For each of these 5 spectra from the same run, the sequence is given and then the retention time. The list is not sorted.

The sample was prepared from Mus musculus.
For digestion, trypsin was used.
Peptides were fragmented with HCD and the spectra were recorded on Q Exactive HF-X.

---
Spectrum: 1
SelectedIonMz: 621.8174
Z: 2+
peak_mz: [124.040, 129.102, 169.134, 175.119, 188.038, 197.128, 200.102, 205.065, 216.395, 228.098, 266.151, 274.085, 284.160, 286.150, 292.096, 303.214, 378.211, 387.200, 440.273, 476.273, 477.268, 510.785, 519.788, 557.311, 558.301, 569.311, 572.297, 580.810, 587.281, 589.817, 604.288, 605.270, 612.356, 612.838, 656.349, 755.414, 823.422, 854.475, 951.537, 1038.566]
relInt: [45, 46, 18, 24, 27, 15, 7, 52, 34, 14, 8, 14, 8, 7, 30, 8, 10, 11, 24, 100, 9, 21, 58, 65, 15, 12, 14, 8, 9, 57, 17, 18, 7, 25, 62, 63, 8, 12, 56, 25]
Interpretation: GM[+15.9949]SPVVSEHRK 0.99
Annotated peaks: 476.273 y8^2+, 755.414 y6, 656.349 y5, 519.788 y9^2+, 589.817 precursor-CH4SO^2+, 951.537 y8, 205.065 b2, 129.102 y1-H2O, 292.096 b3, 1038.566 y9, 440.273 y3, 510.785 y9-H2O^2+, 169.134 internal PV-CO, 197.128 internal PV, 228.098 b3-CH4SO, 274.085 b3-H2O, 854.475 y7, 569.311 y4, 378.211 y6^2+, 587.281 b6, 266.151 internal SPV-H2O, 284.160 internal SPV, 303.214 y2
Elution time: 17.1 minutes

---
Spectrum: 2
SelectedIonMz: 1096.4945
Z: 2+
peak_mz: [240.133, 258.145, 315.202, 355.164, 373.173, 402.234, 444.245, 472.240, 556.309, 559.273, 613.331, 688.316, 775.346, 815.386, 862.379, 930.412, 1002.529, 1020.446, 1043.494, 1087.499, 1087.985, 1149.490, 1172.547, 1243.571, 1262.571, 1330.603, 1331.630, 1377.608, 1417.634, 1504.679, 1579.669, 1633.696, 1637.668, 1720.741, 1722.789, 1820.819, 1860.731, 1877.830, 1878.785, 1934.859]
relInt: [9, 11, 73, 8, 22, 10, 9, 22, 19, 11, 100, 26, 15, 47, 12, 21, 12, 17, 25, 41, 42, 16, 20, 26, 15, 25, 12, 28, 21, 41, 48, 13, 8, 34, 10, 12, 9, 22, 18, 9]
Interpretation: KEDVSESSSAELDSDGPGSPAK 0.99
Annotated peaks: 613.331 y7, 315.202 y3, 1579.669 b15, 815.386 y9, 1087.985 precursor-NH3^2+, 1504.679 y16, 1087.499 precursor-H2O^2+, 1720.741 y18, 1377.608 b13, 688.316 b6, 1243.571 y13, 1043.494 y11, 1330.603 y14, 472.240 b4, 373.173 b3, 1417.634 y15, 930.412 y10, 1172.547 y12, 556.309 y6, 1020.446 b10, 1149.490 b11, 775.346 b7, 1262.571 b12, 1633.696 y17, 862.379 b8, 258.145 b2, 559.273 b5, 402.234 y4, 1934.859 y20, 240.133 b2-H2O, 444.245 a4, 1860.731 b19-NH3, 355.164 b3-H2O
Elution time: 33.7 minutes

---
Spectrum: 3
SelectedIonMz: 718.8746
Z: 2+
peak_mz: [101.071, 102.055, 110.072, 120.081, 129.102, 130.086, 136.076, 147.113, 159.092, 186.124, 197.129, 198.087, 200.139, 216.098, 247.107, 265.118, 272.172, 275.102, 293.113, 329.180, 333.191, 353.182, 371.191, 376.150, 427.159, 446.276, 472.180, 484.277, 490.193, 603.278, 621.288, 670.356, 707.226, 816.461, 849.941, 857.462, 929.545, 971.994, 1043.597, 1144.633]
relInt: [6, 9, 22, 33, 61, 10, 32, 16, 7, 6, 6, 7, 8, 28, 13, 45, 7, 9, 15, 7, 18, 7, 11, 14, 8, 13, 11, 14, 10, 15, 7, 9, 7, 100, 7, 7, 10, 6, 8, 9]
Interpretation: EYTNLPSSVLWK 0.99
Annotated peaks: 816.461 y7, 129.102 y1-H2O, 265.118 a2, 136.076 immonium Y, 216.098 internal TN, 333.191 y2, 147.113 y1, 603.278 b5-H2O, 293.113 b2, 376.150 b3-H2O, 484.277 internal PSSVL, 446.276 y3, 371.191 internal PSSV, 130.086 y1-NH3, 929.545 y8, 490.193 b4-H2O, 670.356 internal PSSVLW, 102.055 a1, 1144.633 y10, 275.102 b2-H2O, 1043.597 y9, 159.092 immonium W, 198.087 internal TN-H2O, 329.180 internal TNL, 621.288 b5
Elution time: 71.0 minutes

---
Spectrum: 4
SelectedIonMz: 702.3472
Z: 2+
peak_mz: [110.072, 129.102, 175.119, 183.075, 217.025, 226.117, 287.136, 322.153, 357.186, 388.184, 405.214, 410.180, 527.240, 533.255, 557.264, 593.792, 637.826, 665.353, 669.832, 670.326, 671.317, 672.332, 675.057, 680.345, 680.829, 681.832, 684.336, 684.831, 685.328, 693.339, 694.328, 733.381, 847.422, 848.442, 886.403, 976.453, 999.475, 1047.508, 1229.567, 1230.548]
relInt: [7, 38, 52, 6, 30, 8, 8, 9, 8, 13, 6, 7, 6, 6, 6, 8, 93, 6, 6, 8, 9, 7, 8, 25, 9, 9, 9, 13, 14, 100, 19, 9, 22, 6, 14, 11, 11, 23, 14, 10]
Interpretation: EARAENSQLTER 0.99
Annotated peaks: 693.339 precursor-H2O^2+, 637.826 y11^2+, 175.119 y1, 1047.508 y9, 847.422 y7, 1229.567 b11, 886.403 b8, 388.184 y3-NH3, 999.475 b9, 976.453 y8, 733.381 y6, 671.317 b6, 287.136 y2-NH3, 357.186 b3, 593.792 y10-NH3^2+, 557.264 b5, 183.075 b2-H2O, 405.214 y3
Elution time: 20.4 minutes

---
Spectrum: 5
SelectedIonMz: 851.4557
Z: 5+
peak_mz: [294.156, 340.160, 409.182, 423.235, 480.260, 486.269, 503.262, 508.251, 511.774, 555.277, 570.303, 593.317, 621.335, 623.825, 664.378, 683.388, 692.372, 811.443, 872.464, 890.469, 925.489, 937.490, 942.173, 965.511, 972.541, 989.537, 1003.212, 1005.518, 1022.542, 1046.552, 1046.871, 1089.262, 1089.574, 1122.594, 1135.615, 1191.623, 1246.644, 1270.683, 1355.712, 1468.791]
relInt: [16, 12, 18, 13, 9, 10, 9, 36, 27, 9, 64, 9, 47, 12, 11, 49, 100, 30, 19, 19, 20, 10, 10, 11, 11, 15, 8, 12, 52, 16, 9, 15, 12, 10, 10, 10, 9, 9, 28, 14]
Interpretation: GHVDVLAPTVQELAALEKEAQTSFLHLGYLPNQLFRTF 0.99
Annotated peaks: 692.372 b7, 570.303 y4, 1022.542 y8, 683.388 y5, 621.335 b6, 508.251 b5, 811.443 y6, 1355.712 y11, 511.774 y8^2+, 925.489 y7, 872.464 b17^2+, 890.469 b9, 409.182 b4, 294.156 b3, 989.537 b10, 1468.791 y12, 423.235 y3, 340.160 internal PNQ, 1005.518 y8-NH3, 623.825 b12^2+, 664.378 a7, 965.511 y25^3+, 486.269 b10-H2O^2+, 1135.615 y9, 1191.623 y20^2+, 1246.644 b12, 503.262 y8-NH3^2+, 555.277 internal PTVQE, 480.260 a5, 1003.212 y26^3+
Elution time: 105.6 minutes